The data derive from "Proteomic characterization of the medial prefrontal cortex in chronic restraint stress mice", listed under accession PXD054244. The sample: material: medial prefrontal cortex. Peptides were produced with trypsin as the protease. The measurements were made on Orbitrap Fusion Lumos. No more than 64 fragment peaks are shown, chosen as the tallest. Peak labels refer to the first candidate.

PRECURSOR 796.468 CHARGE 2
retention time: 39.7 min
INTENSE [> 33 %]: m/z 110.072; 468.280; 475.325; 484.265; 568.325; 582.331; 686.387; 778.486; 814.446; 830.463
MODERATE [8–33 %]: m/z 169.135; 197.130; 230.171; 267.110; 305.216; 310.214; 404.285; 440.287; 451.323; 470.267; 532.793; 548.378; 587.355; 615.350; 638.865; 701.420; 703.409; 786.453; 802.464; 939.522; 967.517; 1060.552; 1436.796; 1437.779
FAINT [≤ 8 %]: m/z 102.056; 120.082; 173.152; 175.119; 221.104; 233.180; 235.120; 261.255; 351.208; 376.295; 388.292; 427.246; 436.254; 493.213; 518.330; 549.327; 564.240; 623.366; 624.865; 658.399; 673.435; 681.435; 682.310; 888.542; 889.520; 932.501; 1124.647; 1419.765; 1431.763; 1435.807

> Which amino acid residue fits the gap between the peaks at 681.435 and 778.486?
Here the gap is 97.051, a match for proline (P) with its residue mass of 97.053.

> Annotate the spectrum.
778.49 y4; 814.45 b4; 468.28 b1; 686.39 b3; 451.32 y1; 305.22 tag ion; 615.35 b2; 440.29 a1; 786.45 a4; 587.36 a2; 120.08 immonium F; 681.44 y3; 1124.65 y7; 889.52 y5-NH3; 658.40 a3

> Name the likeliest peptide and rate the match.
(+304.21)-YFAQPVMK(+304.21)
Certainty: confident, 99%

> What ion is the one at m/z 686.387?
The ion b3 gives the peak at m/z 686.387; it corresponds to the first 3 residues (YFA), charge 1+.

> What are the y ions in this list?
y1, y3, y4 and y7.

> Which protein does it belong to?
Regulatory-associated protein of mTOR (Rptor, A0A991EQV1), residues 984 to 991.